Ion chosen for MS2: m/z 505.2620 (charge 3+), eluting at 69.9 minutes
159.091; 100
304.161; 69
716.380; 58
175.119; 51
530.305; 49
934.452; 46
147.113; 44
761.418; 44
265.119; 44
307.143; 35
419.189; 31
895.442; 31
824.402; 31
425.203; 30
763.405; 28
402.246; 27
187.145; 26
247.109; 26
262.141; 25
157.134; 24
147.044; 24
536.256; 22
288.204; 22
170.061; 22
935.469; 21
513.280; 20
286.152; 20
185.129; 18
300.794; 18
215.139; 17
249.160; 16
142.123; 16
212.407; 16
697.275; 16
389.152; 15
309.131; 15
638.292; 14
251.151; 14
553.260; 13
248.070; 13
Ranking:
* LTDIHGNPLQYDK (high, 99%)
PTMs: none
Calculated mass: 1512.7573 Da
Source protein: 3'(2'),5'-bisphosphate nucleotidase 1 (Bpnt1, Q9Z1N4)
Stretches of unproven order: L1-T2, D3-I4, G6-N7, P8-L9
Annotation: y1 147.11; y2 262.14; y3 425.20; y4 553.26; y6 763.41; y8 934.45; y9^2 536.26; b2 215.14; a2 187.15; HGN internal 309.13

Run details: Species of origin: Rattus norvegicus. Sample details: strain: Sprague-Dawley; material: liver; treatment: disulfiram; dose: 100 mg/kg body weight; medium: standard diet; time: 12 weeks. Peptides were generated by digestion with trypsin. Run on Q Exactive, fragmented with HCD.